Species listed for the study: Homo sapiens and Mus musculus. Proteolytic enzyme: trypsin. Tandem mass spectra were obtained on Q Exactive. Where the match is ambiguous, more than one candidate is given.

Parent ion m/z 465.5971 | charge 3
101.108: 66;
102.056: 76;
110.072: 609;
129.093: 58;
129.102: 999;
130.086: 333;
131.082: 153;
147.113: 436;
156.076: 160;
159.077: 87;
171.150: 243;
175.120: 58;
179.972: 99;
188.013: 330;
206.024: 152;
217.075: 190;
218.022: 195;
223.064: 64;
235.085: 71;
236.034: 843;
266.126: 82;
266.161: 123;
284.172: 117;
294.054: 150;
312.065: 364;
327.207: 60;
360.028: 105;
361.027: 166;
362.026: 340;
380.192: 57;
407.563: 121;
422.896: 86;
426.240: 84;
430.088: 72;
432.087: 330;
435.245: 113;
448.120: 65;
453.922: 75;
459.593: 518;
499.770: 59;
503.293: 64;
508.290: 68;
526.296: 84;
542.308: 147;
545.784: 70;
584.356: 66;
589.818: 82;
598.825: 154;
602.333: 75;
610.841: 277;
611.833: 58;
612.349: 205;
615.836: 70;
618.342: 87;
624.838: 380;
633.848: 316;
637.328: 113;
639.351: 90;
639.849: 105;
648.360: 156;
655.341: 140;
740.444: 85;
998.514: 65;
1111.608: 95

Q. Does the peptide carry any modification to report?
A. No, nothing to report.

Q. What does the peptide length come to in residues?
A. Length: 11 residues.

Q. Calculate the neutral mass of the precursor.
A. 1393.769 Da, calculated as (m/z − 1.00728) × 3.

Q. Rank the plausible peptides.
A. VVRQEKEELHK
Posterior probability: 0.99

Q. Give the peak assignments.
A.
* 129.10 = y1-H2O+
* 110.07 = imm. H
* 459.59 = precursor-H2O+++
* 147.11 = y1+
* 624.84 = b10++
* 130.09 = y1-NH3+
* 171.15 = a2+
* 612.35 = b5+
* 648.36 = y10++
* 598.83 = y9++
* 542.31 = int RQEK
* 655.34 = y5+
* 266.16 = y2-H2O+
* 284.17 = y2+
* 637.33 = y5-H2O+
* 435.25 = b7++
* 639.85 = y10-NH3++
* 1111.61 = b9+
* 639.35 = y10-H2O++
* 740.44 = b6+
* 526.30 = y4+
* 426.24 = b7-H2O++
* 589.82 = y9-H2O++
* 102.06 = imm. E
* 615.84 = b10-H2O++
* 508.29 = y4-H2O+
* 101.11 = imm. K
* 584.36 = a5+
* 998.51 = b8+
* 499.77 = b8++
* 380.19 = int ELH

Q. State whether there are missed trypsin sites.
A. Yes, 2; the enzyme did not cut after R3 and K6.

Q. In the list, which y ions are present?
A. y1, y2, y4, y5, y9 and y10.

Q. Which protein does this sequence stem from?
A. Serine/threonine-protein kinase MRCK beta (CDC42BPB, Q9Y5S2, Homo sapiens), residues 537 to 547.